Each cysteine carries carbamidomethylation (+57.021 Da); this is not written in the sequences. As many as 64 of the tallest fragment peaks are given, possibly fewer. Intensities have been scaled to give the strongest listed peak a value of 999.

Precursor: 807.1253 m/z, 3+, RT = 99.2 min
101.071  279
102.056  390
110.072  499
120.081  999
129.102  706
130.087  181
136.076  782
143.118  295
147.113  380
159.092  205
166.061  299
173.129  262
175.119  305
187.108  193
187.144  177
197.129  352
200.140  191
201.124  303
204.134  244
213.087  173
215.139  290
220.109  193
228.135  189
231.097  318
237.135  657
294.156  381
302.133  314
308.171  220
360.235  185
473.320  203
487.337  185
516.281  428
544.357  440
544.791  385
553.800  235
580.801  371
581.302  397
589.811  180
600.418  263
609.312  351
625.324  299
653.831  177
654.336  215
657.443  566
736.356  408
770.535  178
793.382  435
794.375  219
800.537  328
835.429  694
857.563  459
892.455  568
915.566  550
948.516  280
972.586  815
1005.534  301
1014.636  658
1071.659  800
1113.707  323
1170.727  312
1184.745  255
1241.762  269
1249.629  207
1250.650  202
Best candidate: no peptide assigned
Measured neutral mass: 2418.354 Da

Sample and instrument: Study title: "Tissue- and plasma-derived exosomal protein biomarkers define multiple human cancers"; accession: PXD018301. Organisms in this study: Homo sapiens and Mus musculus. Sample details: strain: 4T1 (breast cancer cell line); material: exosomes from cell culture supernatant; extract: sequential ultracentrifugation, tryptic digest. Proteins were cut into peptides with trypsin. Precursor fragmentation: HCD.